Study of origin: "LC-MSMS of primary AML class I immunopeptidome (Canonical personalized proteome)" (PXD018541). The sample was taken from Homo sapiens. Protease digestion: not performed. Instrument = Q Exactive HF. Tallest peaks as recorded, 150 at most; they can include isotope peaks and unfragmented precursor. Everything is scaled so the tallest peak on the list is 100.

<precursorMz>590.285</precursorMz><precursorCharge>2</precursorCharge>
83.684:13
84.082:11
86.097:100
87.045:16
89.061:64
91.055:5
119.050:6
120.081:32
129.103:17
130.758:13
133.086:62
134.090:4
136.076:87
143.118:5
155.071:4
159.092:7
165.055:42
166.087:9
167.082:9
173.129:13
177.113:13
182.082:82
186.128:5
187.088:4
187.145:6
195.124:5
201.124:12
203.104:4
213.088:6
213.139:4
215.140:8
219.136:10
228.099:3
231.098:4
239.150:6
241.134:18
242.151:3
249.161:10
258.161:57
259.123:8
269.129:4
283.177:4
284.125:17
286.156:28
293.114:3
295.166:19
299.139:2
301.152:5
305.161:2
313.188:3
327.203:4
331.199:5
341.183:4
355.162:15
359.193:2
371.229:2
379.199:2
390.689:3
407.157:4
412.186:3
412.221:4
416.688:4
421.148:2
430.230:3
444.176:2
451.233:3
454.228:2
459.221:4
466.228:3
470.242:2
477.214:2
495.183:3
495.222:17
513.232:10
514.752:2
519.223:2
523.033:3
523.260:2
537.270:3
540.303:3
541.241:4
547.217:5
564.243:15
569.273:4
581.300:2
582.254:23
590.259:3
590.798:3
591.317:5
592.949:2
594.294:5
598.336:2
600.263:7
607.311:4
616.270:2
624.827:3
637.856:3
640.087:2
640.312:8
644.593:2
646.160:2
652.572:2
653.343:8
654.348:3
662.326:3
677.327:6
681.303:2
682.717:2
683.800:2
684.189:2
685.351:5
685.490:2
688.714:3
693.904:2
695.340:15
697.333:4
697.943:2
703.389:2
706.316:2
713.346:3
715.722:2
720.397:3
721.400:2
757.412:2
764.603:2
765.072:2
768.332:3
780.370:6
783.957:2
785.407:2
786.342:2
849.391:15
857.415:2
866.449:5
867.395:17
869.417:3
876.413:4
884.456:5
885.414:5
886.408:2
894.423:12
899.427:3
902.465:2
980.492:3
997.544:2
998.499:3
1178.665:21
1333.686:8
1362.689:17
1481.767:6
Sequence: WVPDAAGTSLY, 0.99
Mods: none
Intensity explained: 37%
Cleavages seen: 6 of 10
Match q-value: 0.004
From protein: Branched-chain-amino-acid aminotransferase, mitochondrial (BCAT2, O15382)
Position in protein: 158-168
Observed mass: 1178.555 Da
Fragment annotation:
* 182.082 = y1
* 295.166 = y2
* 894.423 = y9
* 286.156 = b2
* 569.273 = b5
* 640.312 = b6
* 697.333 = b7
* 885.414 = b9
* 998.499 = b10
* 876.413 = y9-H2O
* 780.370 = b8-H2O
* 867.395 = b9-H2O
* 980.492 = b10-H2O
* 258.161 = a2
* 857.415 = a9
* 284.125 = internal PDA
* 301.152 = internal AAGT
* 355.162 = internal PDAA
* 359.193 = internal GTSL
* 412.186 = internal PDAAG
* 513.232 = internal PDAAGT
* 86.097 = immonium L/I
* 136.076 = immonium Y
* 159.092 = immonium W